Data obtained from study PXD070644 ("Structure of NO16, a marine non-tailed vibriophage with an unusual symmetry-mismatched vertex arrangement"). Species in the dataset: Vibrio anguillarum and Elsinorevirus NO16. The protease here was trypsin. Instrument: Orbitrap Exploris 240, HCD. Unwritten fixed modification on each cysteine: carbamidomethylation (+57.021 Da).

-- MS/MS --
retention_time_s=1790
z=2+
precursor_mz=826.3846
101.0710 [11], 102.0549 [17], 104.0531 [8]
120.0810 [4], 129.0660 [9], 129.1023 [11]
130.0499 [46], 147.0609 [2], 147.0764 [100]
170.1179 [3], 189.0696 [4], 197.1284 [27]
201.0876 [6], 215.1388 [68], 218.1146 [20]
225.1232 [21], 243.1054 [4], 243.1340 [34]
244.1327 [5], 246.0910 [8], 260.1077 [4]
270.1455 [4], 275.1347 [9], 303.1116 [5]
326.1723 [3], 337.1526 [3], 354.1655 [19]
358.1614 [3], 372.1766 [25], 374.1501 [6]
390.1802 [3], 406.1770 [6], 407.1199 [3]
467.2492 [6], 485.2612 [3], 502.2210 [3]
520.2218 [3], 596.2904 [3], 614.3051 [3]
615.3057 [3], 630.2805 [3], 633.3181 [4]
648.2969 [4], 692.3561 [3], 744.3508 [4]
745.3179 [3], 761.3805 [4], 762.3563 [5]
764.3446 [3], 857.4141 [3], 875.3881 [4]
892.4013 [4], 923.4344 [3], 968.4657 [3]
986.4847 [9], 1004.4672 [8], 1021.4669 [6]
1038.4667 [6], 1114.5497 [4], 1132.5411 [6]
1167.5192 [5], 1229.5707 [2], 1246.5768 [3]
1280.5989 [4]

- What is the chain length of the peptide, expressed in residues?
  A total of 14 residues.

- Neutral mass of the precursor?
  1650.755 Da, calculated as (m/z − 1.00728) × 2.

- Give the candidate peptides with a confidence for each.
  EIELEDKFQNMGAQ, probability 99%

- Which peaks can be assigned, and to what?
  101.0710 is imm(Q); 102.0549 is a(1); 104.0531 is imm(M); 120.0810 is imm(F); 129.0660 is y(1)-H2O; 130.0499 is y(1)-NH3; 147.0764 is y(1); 189.0696 is internal-MG; 201.0876 is y(2)-NH3; 215.1388 is a(2); 218.1146 is y(2); 225.1232 is b(2)-H2O; 243.1340 is b(2); 246.0910 is internal-NM; 260.1077 is internal-MGA; 275.1347 is y(3); 303.1116 is internal-NMG; 354.1655 is b(3)-H2O; 358.1614 is internal-LED; 372.1766 is b(3); 374.1501 is internal-QNM; 390.1802 is internal-FQN; 406.1770 is y(4); 467.2492 is b(4)-H2O; 485.2612 is b(4); 520.2218 is y(5); 596.2904 is b(5)-H2O; 614.3051 is b(5); 744.3508 is b(13)-H2O^2; 857.4141 is b(7); 923.4344 is y(8); 986.4847 is b(8)-H2O; 1038.4667 is y(9); 1114.5497 is b(9)-H2O; 1132.5411 is b(9); 1167.5192 is y(10); 1229.5707 is b(10)-NH3; 1246.5768 is b(10); 1280.5989 is y(11)

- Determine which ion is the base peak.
  The peak at m/z 147.0764 is y(1): the last residue (Q), charge 1+.

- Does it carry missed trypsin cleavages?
  1 found, after K7.